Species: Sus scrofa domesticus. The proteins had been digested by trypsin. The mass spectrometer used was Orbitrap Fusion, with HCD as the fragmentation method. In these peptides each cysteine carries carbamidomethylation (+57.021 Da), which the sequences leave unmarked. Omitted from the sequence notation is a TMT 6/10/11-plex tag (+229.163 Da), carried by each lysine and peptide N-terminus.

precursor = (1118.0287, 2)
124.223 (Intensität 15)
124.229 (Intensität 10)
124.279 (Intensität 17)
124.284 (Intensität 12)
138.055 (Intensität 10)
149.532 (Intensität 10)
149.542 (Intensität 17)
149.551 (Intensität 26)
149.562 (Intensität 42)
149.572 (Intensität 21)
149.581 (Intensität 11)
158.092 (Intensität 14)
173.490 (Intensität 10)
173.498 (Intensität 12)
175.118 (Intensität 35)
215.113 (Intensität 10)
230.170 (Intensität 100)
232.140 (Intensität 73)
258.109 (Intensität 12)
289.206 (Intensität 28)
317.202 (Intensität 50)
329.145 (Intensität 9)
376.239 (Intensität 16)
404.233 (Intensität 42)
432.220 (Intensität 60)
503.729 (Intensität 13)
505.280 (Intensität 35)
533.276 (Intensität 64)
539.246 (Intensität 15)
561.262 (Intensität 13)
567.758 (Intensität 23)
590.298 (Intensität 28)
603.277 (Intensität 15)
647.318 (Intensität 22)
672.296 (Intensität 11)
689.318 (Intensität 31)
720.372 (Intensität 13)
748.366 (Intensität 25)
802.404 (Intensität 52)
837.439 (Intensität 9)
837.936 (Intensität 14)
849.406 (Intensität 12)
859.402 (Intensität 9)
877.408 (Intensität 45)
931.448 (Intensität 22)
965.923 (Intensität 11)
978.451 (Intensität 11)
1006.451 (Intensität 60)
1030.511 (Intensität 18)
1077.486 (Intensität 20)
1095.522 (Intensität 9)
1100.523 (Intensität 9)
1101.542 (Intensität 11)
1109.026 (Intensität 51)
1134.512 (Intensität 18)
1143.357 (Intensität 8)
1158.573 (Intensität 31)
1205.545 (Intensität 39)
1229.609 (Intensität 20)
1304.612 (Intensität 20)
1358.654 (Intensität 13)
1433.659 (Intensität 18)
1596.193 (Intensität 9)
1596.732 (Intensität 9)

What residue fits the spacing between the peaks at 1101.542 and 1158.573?
A difference of 57.031 is observed; it matches glycine (G), residue mass 57.021.

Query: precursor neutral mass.
Taking the proton mass 1.00728 off the m/z and then multiplying by 2 gives 2234.043 Da.

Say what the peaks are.
y1 +R: 175.12
y2 +G: 232.14
y4 +AE: 432.22
y5 +E: 561.26
y6 +Q: 689.32
y7 +I: 802.40
y8 +E: 931.45
y9 +V: 1030.51
y10 +A: 1101.54
y11 +G: 1158.57
y12 +A: 1229.61
y13 +E: 1358.65
b1 +S: 317.20
b2 +S: 404.23
b3 +E: 533.28
b4 +G: 590.30
b5 +G: 647.32
b6 +T: 748.37
b7 +E: 877.41
b8 +E: 1006.45
b9 +A: 1077.49
b10 +G: 1134.51
b11 +A: 1205.55
b12 +V: 1304.61
b13 +E: 1433.66
y1-NH3: 158.09
y2-NH3: 215.11
y6-NH3: 672.30
b7-H2O: 859.40
a1: 289.21
a2: 376.24
a3: 505.28
a6: 720.37
a8: 978.45
parent-H2O^2: 1109.03
internal QE: 258.11
internal QEA: 329.15
tag ion: 230.17

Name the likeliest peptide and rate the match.
- SSEGGTEEAGAVEIQEAEGR (confidence 99%)

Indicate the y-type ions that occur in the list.
y1, y2, y4, y5, y6, y7, y8, y9, y10, y11, y12 and y13.

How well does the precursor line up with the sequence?
-3.3 ppm, based on a calculated m/z of 1118.0324.

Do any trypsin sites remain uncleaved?
Missed sites: 0.